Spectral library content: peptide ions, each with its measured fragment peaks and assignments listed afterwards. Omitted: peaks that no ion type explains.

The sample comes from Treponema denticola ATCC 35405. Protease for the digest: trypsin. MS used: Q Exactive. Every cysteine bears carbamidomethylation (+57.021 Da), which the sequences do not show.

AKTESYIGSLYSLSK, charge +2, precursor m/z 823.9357
-----
mass=129.102, height=999 y1-H2O
mass=130.086, height=61 y1-NH3
mass=136.076, height=179 immonium Y
mass=147.113, height=103 y1
mass=173.129, height=67 internal SL-CO
mass=183.113, height=83 b2-NH3
mass=200.139, height=240 b2
mass=201.124, height=112 internal SL
mass=203.102, height=34 internal TE-CO
mass=216.134, height=48 y2-H2O
mass=231.098, height=77 internal TE
mass=234.145, height=198 y2
mass=240.134, height=80 internal IGS-H2O
mass=251.102, height=48 internal SY
mass=258.145, height=69 internal IGS
mass=300.120, height=46 internal TES-H2O
mass=301.188, height=58 b3
mass=318.130, height=58 internal TES
mass=346.176, height=42 internal SYI-H2O
mass=347.229, height=70 y3
mass=364.186, height=36 internal SYI
mass=421.209, height=39 internal SYIG
mass=434.261, height=170 y4
mass=597.325, height=122 y5
mass=710.410, height=49 y6
mass=797.443, height=40 y7
mass=854.462, height=188 y8
mass=967.548, height=95 y9
mass=1130.611, height=44 y10
mass=1217.641, height=73 y11
mass=1346.683, height=35 y12
mass=1447.732, height=60 y13
-----
Match confidence: 0.99